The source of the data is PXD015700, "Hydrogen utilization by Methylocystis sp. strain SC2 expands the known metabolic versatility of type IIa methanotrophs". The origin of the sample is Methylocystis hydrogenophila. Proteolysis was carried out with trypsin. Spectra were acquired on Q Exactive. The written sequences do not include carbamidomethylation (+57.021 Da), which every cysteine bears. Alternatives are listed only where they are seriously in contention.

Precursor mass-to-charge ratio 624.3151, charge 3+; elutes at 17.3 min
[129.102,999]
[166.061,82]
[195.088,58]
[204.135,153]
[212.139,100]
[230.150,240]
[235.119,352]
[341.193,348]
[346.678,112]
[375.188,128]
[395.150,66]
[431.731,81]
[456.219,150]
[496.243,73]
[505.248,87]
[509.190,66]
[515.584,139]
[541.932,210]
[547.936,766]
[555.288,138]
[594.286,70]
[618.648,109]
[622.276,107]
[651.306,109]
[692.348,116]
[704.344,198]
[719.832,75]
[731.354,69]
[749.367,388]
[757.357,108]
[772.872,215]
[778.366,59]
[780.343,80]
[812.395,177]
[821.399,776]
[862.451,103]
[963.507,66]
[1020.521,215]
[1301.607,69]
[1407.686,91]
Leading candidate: TKPHCNIGTIGHVDHGK
How sure: confident
Precursor error: -1.8 ppm
Bond coverage: 12 of 16
Neutral mass: 1869.923 Da
What each peak is:
[129.102,999] [y1-H2O]
[166.061,82] [unassigned]
[195.088,58] [int(GH)]
[204.135,153] [y2]
[212.139,100] [b2-H2O]
[230.150,240] [b2]
[235.119,352] [int(PH)]
[341.193,348] [y3]
[346.678,112] [y6^2+]
[375.188,128] [y7^2+]
[395.150,66] [int(PHC)]
[431.731,81] [y8^2+]
[456.219,150] [y4]
[496.243,73] [b9-H2O^2+]
[505.248,87] [b9^2+]
[509.190,66] [int(PHCN)]
[515.584,139] [y14^3+]
[541.932,210] [unassigned]
[547.936,766] [y15^3+]
[555.288,138] [y5]
[594.286,70] [unassigned]
[618.648,109] [unassigned]
[622.276,107] [int(PHCNI)]
[651.306,109] [unassigned]
[692.348,116] [y6]
[704.344,198] [y13^2+]
[719.832,75] [unassigned]
[731.354,69] [y7-H2O]
[749.367,388] [y7]
[757.357,108] [b14-NH3^2+]
[772.872,215] [y14^2+]
[778.366,59] [unassigned]
[780.343,80] [unassigned]
[812.395,177] [y15-H2O^2+]
[821.399,776] [y15^2+]
[862.451,103] [y8]
[963.507,66] [y9]
[1020.521,215] [y10]
[1301.607,69] [unassigned]
[1407.686,91] [y13]